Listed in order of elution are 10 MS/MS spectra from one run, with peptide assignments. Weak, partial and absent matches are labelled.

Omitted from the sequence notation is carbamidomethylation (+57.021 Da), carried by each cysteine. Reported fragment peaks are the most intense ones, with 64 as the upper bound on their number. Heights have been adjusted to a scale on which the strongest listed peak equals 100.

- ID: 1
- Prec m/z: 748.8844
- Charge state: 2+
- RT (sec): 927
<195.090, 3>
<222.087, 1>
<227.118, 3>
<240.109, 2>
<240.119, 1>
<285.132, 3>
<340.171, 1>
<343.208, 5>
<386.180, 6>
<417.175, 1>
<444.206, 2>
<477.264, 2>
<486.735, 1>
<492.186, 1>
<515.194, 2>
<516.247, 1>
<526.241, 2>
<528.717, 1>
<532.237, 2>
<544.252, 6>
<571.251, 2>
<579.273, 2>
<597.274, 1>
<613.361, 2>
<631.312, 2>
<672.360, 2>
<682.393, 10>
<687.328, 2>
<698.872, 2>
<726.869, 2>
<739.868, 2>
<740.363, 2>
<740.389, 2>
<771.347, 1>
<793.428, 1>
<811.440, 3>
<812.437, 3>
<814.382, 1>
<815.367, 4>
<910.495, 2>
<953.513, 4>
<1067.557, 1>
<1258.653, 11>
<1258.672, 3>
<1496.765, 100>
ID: THFGTAAQ(+0.98)PNKPAR
Posterior probability: 90%
Modified residues: deamidation on Q8; Cleavages seen: 6 of 13; Source protein: Endoribonuclease L-PSP (CCNA_01143, A0A0H3C8R2); Neutral mass: 1495.754 Da; Residues the ladder does not order: T1-H2, G4-T5, P9-K11, P12-R14
Fragment annotation: 343.21 [y3] | 682.39 [y6] | 811.44 [y7] | 953.51 [y9] | 477.26 [y9(2+)] | 1258.65 [y12] | 386.18 [b3] | 544.25 [b5] | 815.37 [b8] | 526.24 [b5-H2O] | 597.27 [b6-H2O] | 739.87 [precursor-H2O(2+)] | 740.36 [precursor-NH3(2+)] | 1496.77 [precursor] | 812.44 [y7 13C]

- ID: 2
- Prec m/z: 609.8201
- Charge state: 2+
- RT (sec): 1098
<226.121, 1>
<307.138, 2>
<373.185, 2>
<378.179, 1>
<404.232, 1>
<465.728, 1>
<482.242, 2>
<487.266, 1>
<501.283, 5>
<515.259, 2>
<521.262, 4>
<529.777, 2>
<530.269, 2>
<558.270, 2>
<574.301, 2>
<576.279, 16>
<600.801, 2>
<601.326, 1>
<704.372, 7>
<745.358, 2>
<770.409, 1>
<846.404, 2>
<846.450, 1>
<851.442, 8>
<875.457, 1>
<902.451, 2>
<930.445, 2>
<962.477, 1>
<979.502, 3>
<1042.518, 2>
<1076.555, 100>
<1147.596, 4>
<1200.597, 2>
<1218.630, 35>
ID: AAPQFKPTACK
Posterior probability: 99%
Modified residues: only the fixed ones; Cleavages seen: 8 of 10; Source protein: Proline iminopeptidase (CCNA_00357, A0A0H3C4C7); Neutral mass: 1217.626 Da; Specificity: one end was not made by the enzyme; Residues the ladder does not order: P7-T8, C10-K11
Fragment annotation: 307.14 [y2] | 378.18 [y3] | 576.28 [y5] | 704.37 [y6] | 851.44 [y7] | 979.50 [y8] | 1076.56 [y9] | 1147.60 [y10] | 574.30 [y10(2+)] | 515.26 [b5] | 558.27 [y5-H2O] | 962.48 [y8-NH3] | 529.78 [y9-H2O(2+)] | 530.27 [y9-NH3(2+)] | 487.27 [a5] | 1218.63 [precursor] | 373.19 [PQF internal] | 501.28 [PQFK internal]

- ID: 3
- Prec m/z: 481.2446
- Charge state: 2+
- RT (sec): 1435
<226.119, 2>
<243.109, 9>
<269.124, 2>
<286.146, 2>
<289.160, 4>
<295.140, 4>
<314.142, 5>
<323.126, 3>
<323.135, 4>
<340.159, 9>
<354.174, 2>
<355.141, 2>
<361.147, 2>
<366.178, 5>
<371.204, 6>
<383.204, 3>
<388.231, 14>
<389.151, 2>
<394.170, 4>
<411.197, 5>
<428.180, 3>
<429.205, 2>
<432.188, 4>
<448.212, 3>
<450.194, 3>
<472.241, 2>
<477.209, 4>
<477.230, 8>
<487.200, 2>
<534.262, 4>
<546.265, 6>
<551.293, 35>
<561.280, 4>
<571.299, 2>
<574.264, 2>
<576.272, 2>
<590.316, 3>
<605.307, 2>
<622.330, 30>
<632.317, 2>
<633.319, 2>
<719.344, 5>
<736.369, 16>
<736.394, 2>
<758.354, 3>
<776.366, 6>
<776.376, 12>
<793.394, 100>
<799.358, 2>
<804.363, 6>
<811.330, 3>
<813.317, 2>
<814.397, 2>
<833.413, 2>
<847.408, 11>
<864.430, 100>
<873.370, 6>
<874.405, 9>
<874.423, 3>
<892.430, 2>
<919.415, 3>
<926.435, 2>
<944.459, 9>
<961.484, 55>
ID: PAGNAYVNR
Posterior probability: 99%
Modified residues: none; Cleavages seen: 7 of 8; Source protein: Bifunctional protein PutA (putA, A0A0H3C5Q1); Neutral mass: 960.475 Da; Specificity: one end was not made by the enzyme; Residues the ladder does not order: N8-R9
Fragment annotation: 289.16 [y2] | 388.23 [y3] | 551.29 [y4] | 622.33 [y5] | 736.37 [y6] | 793.39 [y7] | 864.43 [y8] | 226.12 [b3] | 340.16 [b4] | 411.20 [b5] | 574.26 [b6] | 371.20 [y3-NH3] | 534.26 [y4-NH3] | 605.31 [y5-NH3] | 719.34 [y6-NH3] | 776.37 [y7-NH3] | 847.41 [y8-NH3] | 323.14 [b4-NH3] | 394.17 [b5-NH3] | 383.20 [a5] | 546.27 [a6] | 472.24 [precursor-H2O(2+)] | 961.48 [precursor] | 243.11 [AGN internal]

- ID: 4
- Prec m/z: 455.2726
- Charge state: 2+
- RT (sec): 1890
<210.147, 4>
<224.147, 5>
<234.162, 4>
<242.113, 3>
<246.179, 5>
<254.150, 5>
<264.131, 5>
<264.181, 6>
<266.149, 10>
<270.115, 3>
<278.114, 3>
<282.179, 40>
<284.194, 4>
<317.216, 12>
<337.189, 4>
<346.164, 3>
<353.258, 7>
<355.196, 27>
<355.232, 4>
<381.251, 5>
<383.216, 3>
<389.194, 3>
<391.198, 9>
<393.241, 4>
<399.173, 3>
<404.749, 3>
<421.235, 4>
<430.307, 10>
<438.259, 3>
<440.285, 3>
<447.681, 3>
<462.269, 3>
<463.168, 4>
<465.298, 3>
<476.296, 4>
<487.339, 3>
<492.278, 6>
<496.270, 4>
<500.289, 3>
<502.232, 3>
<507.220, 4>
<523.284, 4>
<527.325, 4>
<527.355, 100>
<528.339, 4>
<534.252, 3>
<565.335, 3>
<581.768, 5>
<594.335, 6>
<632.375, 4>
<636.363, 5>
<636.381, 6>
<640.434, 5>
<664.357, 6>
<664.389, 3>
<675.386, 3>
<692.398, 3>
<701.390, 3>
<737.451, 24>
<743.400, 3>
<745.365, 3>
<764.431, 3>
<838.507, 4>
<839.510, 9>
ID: AES(-18.01)LPLAVK
Posterior probability: 80%
Other contenders: AE(-18.01)SLPLAVK (prob. 10%)
Source protein: 2-oxoacid ferredoxin oxidoreductase Vor (vor, A0A0H3CCR2); Neutral mass: 908.531 Da
Fragment annotation, assuming the first: 246.18 [y2] | 317.22 [y3] | 430.31 [y4] | 527.36 [y5] | 264.18 [y5(2+)] | 640.43 [y6] | 355.23 [y7(2+)] | 838.51 [y8] | 664.36 [b7] | 242.11 [a3] | 282.18 [PLA internal] | 284.19 [LAV internal] | 381.25 [PLAV internal]

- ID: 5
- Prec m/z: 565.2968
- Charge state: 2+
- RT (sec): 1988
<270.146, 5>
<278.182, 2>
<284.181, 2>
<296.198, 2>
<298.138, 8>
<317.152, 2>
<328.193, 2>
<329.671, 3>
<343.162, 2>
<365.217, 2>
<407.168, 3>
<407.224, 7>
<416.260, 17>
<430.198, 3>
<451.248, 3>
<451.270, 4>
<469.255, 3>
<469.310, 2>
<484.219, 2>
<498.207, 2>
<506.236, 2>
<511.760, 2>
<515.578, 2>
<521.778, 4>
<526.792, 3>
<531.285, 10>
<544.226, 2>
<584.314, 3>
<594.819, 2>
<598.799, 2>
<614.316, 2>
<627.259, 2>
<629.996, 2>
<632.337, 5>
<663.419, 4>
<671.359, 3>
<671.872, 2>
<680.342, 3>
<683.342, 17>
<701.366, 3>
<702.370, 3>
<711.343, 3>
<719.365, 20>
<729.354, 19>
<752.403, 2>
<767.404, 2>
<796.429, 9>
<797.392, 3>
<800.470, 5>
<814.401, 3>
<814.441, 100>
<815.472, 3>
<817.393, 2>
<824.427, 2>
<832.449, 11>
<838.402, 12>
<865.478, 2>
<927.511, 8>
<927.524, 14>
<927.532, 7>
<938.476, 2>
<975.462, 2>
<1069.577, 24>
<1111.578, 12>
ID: unidentified
Neutral mass: 1128.579 Da

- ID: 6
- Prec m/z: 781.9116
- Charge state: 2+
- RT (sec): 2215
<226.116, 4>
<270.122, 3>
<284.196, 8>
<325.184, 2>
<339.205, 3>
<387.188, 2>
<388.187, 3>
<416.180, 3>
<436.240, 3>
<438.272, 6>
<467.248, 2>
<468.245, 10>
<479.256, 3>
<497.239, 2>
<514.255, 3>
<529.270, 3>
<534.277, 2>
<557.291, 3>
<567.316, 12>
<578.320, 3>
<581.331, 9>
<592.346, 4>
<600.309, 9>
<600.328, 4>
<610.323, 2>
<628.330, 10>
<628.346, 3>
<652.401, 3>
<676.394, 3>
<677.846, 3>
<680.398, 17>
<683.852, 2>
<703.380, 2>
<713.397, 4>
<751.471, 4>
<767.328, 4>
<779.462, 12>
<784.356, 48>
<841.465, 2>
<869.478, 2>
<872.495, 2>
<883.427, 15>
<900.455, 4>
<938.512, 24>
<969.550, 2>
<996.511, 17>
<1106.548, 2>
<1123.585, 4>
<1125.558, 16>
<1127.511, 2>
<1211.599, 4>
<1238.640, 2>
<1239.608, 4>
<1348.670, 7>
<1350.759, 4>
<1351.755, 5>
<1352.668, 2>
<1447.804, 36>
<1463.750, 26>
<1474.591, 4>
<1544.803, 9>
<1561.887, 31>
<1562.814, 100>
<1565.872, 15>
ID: VPQLEIVPNS(-18.01)AEER
Posterior probability: 60%
Other contenders: VPQLEIVPNSAE(-18.01)ER (prob. 15%); VPQLEIVPNSAEE(-18.01)R (prob. 15%)
Source protein: Alpha-S1-casein (CSN1S1, P02662); Neutral mass: 1561.809 Da
Fragment annotation, assuming the first: 784.36 [y7] | 883.43 [y8] | 996.51 [y9] | 1125.56 [y10] | 1238.64 [y11] | 683.85 [y12(2+)] | 1463.75 [y13] | 325.18 [b3] | 438.27 [b4] | 567.32 [b5] | 680.40 [b6] | 779.46 [b7] | 416.18 [y3-NH3] | 767.33 [y7-NH3] | 1348.67 [y12-H2O] | 652.40 [a6] | 751.47 [a7] | 1562.81 [precursor] | 339.21 [PQL internal] | 468.25 [PQLE internal] | 581.33 [PQLEI internal]

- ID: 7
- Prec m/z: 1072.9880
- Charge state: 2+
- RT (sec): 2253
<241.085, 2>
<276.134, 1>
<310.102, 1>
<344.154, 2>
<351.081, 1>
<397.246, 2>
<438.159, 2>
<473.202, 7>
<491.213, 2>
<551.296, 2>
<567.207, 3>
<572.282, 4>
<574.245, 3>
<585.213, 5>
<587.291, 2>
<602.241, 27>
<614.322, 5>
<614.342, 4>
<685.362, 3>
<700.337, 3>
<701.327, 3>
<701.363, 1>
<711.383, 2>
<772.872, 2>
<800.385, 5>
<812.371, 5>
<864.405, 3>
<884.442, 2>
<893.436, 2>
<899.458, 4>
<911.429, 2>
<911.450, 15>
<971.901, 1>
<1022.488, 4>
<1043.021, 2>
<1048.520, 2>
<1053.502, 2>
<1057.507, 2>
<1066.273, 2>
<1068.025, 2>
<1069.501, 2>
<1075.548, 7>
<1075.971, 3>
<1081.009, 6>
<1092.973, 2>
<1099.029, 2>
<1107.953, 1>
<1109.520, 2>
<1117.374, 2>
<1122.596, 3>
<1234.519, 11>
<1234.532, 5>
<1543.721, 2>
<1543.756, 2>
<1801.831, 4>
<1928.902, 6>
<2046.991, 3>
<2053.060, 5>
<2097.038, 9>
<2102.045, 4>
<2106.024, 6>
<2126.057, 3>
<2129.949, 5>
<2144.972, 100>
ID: SQQQ(+0.98)EPLVCPNYQSYFR
Posterior probability: 85%
Modified residues: deamidation on Q4; Cleavages seen: 7 of 16; Neutral mass: 2143.961 Da; Residues the ladder does not order: S1-Q3, P6-L7, C9-Y12, S14-R17
Fragment annotation: 572.28 [y4] | 700.34 [y5] | 1234.53 [y9] | 1543.72 [y12] | 1801.83 [y14] | 344.15 [b3] | 473.20 [b4] | 602.24 [b5] | 812.37 [b7] | 911.45 [b8] | 585.21 [b5-NH3] | 893.44 [b8-H2O] | 574.25 [a5] | 2144.97 [precursor]

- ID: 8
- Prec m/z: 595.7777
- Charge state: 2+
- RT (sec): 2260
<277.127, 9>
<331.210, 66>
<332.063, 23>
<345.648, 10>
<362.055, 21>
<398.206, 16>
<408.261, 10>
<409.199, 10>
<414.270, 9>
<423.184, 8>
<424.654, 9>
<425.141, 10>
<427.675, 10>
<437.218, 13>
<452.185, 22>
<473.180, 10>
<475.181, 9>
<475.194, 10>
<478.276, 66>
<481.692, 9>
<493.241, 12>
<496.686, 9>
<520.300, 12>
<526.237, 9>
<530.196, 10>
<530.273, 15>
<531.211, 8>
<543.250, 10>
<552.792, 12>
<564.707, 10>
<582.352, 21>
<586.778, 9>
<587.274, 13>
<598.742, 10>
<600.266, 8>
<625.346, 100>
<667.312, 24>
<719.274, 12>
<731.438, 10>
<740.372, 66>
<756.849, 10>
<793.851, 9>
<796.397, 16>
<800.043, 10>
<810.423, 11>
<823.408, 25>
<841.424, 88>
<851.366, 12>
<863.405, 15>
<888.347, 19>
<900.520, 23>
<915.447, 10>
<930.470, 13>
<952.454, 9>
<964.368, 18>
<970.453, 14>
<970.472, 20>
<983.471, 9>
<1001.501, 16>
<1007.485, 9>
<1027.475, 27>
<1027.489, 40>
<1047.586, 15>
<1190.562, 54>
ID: YGETDFFVGR
Posterior probability: 99%
Modified residues: none; Cleavages seen: 7 of 9; Source protein: Magnesium and cobalt transport protein CorA (CCNA_03285, A0A0H3CBZ0); Neutral mass: 1189.541 Da; Specificity: one end was not made by the enzyme; Residues the ladder does not order: V8-R10
Fragment annotation: 331.21 [y3] | 478.28 [y4] | 625.35 [y5] | 740.37 [y6] | 841.42 [y7] | 970.47 [y8] | 1027.49 [y9] | 823.41 [y7-H2O] | 952.45 [y8-H2O] | 586.78 [precursor-H2O(2+)] | 587.27 [precursor-NH3(2+)]

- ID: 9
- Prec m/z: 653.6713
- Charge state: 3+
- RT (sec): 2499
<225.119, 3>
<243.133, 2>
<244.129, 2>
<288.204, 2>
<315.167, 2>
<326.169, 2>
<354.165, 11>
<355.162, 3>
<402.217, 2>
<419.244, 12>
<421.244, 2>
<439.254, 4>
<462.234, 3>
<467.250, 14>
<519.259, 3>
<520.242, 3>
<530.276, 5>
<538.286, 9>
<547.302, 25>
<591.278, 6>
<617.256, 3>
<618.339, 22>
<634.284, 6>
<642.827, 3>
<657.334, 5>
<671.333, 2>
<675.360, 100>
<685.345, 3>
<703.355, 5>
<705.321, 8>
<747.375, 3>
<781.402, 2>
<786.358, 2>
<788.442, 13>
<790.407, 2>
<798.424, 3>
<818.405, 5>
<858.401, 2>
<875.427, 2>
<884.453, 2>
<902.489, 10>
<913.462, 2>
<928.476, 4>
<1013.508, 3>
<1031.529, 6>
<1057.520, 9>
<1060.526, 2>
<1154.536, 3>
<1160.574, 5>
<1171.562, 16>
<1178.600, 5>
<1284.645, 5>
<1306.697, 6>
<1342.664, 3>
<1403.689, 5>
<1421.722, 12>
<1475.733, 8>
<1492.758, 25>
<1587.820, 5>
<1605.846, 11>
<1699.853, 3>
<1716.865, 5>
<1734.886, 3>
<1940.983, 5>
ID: EIE(-18.01)LADKFENLGAQMIR
Posterior probability: 75%
Other contenders: E(-18.01)IELADKFENLGAQMIR (prob. 10%)
Source protein: Chaperonin GroEL (groEL, B8H163); Neutral mass: 1957.992 Da
Fragment annotation, assuming the first: 288.20 [y2] | 419.24 [y3] | 547.30 [y4] | 618.34 [y5] | 675.36 [y6] | 788.44 [y7] | 902.49 [y8] | 1031.53 [y9] | 1178.60 [y10] | 1306.70 [y11] | 1421.72 [y12] | 1492.76 [y13] | 1605.85 [y14] | 1716.87 [y15] | 243.13 [b2] | 354.17 [b3] | 467.25 [b4] | 538.29 [b5] | 781.40 [b7] | 928.48 [b8] | 1057.52 [b9] | 1171.56 [b10] | 1284.65 [b11] | 642.83 [b11(2+)] | 671.33 [b12(2+)] | 402.22 [y3-NH3] | 530.28 [y4-NH3] | 1475.73 [y13-NH3] | 1587.82 [y14-H2O] | 1699.85 [y15-NH3] | 1154.54 [b10-NH3] | 326.17 [a3] | 439.25 [a4] | 244.13 [DK internal] | 315.17 [ADK internal] | 462.23 [ADKF internal] | 519.26 [KFEN internal] | 520.24 [DKFE internal]

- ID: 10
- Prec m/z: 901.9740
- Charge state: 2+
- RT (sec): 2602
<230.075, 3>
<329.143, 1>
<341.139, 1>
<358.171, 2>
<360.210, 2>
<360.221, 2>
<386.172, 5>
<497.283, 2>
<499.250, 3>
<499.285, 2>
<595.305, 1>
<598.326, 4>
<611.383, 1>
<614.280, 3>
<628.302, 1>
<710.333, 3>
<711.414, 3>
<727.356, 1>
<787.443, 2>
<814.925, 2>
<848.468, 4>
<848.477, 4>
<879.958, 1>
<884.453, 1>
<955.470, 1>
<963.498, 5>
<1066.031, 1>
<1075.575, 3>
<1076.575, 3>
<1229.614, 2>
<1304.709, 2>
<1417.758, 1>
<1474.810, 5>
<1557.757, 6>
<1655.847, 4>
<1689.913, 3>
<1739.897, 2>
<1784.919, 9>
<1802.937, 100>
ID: N(+0.98)NVGLDLLDHLTHNVK
Posterior probability: 55%
Other contenders: NN(+0.98)VGLDLLDHLTHNVK (prob. 45%)
Source protein: 4-hydroxyphenylpyruvate dioxygenase (CCNA_02616, A0A0H3CB33); Neutral mass: 1801.933 Da
Fragment annotation, assuming the first: 360.22 [y3] | 497.28 [y4] | 598.33 [y5] | 711.41 [y6] | 848.48 [y7] | 963.50 [y8] | 1076.58 [y9] | 1304.71 [y11] | 1417.76 [y12] | 1474.81 [y13] | 787.44 [y14(2+)] | 230.08 [b2] | 329.14 [b3] | 386.17 [b4] | 499.25 [b5] | 614.28 [b6] | 727.36 [b7] | 955.47 [b9] | 1557.76 [b14] | 710.33 [b7-NH3] | 358.17 [a4] | 1802.94 [precursor]

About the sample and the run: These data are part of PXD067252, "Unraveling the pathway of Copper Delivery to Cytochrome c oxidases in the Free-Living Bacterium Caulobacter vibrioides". Species of origin: Caulobacter vibrioides NA1000. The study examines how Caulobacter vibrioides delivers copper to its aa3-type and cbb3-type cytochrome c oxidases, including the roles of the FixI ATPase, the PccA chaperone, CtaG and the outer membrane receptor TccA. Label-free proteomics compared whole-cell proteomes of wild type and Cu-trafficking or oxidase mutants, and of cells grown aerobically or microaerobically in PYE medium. Proteins were subjected to digestion with trypsin. The mass spectrometer was timsTOF Pro.